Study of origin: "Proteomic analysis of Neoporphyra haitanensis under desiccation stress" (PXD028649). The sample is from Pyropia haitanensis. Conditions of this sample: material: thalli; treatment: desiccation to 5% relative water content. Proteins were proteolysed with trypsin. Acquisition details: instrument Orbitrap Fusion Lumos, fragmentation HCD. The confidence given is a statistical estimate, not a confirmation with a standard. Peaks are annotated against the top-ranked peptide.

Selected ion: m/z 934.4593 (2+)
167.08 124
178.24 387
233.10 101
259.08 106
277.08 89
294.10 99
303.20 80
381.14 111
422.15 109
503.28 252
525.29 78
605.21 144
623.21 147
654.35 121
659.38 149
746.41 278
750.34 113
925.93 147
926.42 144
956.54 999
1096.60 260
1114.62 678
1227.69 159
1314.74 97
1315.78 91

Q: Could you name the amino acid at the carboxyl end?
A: Lysine (K)

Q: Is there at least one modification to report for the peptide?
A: Yes, oxidation on M2.

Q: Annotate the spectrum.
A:
ion	m/z
y3 +GVK	303.20
y5 +AE	503.28
y7 +GV	659.38
y8 +S	746.41
y10 +PI	956.54
y12 +GT	1114.62
y13 +L	1227.69
y14 +S	1314.74
b2 +EM[+15.9949]	277.08
y12-H2O	1096.60
b2-H2O	259.08
b5-H2O	623.21
parent-NH3^2+	925.93

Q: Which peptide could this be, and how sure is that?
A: EM[+15.9949]YNSLGTPISGVAEGVK
Reliability: 99%

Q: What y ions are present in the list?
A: y3, y5, y7, y8, y10, y12, y13 and y14.

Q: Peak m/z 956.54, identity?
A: Assignment for m/z 956.54: y10, i.e. the last 10 residues (PISGVAEGVK), charge 1+.

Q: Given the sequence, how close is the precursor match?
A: The calculated m/z comes out at 934.4589, for an error of +0.4 ppm.